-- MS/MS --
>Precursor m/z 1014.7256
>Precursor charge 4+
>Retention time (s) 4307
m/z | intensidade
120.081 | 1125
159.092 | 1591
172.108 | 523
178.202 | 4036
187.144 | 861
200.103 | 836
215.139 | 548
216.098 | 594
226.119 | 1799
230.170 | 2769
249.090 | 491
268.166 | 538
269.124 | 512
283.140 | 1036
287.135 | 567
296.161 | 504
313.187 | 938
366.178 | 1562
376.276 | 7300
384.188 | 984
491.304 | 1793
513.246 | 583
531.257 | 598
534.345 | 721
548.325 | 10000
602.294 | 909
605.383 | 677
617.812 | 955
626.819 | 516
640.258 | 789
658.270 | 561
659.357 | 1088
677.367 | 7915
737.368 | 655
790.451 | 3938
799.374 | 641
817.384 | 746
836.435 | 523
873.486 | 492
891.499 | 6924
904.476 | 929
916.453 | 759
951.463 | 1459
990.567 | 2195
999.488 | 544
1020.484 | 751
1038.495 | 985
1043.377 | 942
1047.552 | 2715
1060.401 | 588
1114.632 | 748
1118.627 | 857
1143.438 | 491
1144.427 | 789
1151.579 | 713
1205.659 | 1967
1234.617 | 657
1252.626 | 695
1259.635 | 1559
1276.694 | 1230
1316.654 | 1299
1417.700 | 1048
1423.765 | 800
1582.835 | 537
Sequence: QAIDDDC(+57.02)NQTGQM(+15.99)TAGLLDWPQGTFASQVTLEGDK(+229.16)
Confidence: probable
Chemical formula: C168[13C]4H268N45[15N]O63S2 | Monoisotopic mass: 4054.8727 Da | Cleavages seen: 15 of 34
Labelled peaks:
imm F	120.081
imm W	159.092
a2	172.108
internal TL-28	187.144
b2	200.103
internal TL	215.139
internal SQ	216.098
internal PQ	226.119
whole tag	230.170
internal M(+15.99)T	249.090
internal QTG-18	269.124
internal PQG	283.140
internal QTG	287.135
b3-17	296.161
b3	313.187
y1	376.276
internal PQGT	384.188
y2	491.304
internal PQGTF	531.257
y3	548.325
internal PQGTFA	602.294
b6-18	640.258
b6	658.270
y4-18	659.357
y4	677.367
y5	790.451
y6-18	873.486
y6	891.499
y7	990.567
b9-17	1043.377
b9	1060.401
y8	1118.627
b10-18	1143.438
b10-17	1144.427
y9	1205.659
y10	1276.694
y11	1423.765

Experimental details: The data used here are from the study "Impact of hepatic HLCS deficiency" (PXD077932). The sample derives from Mus musculus. Sample conditions: run type: fraction series; material: liver; genotype: Hlcs floxed; time: 24 h fasted; tmt mix: eGFP-injected control and iCre-injected Hlcs liver knockout; fraction: 15. Cleaved with trypsin. The mass spectrometer used was Orbitrap Fusion Lumos, with HCD as the fragmentation method.